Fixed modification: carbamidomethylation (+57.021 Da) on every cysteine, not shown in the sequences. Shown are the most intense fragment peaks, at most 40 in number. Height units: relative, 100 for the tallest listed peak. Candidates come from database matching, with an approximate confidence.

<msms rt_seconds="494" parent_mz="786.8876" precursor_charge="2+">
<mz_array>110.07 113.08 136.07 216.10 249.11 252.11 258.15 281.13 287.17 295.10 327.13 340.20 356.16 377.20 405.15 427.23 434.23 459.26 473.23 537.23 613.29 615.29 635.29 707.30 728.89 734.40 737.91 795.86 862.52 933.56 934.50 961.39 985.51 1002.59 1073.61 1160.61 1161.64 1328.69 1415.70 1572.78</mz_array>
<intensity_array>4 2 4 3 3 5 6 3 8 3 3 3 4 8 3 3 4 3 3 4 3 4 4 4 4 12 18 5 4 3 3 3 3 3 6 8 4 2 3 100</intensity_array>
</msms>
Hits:
* GSAVSAS[Phospho]AKPLFTEK: 90%
* GSAVS[Phospho]ASAKPLFTEK: 5%
Too few site-determining ions to place the modification firmly.
PTMs: phosphorylation on S7
Elemental formula: C66H110N17O25P
Precursor mass error: +0.6 ppm
Measured neutral mass: 1571.761 Da
Fragment assignments for the leading candidate:
216.10	b3
258.15	y2-H2O
377.20	y3
459.26	int. PLFT
473.23	b6
613.29	b8-H3PO4
734.40	y6
737.91	parent-H3PO4++
862.52	y7
933.56	y8
1073.61	y10-H3PO4
1160.61	y11-H3PO4
1328.69	b14-H3PO4
1572.78	parent

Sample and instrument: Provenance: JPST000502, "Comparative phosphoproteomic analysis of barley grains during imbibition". The study asks how after-ripening, which reduces grain dormancy, changes phosphosignaling in barley embryos during water imbibition. Freshly harvested and after-ripened half-grains were imbibed for 0, 1, 3 and 10 h, and the phosphoproteomes of the dissected embryos were compared. Sample details: organism: Hordeum vulgare; strain: Golden Promise; material: embryo; extract: phosphopeptide enrichment (HAMMOC, titania). Digestion of the proteins employed trypsin. Run on TripleTOF 5600.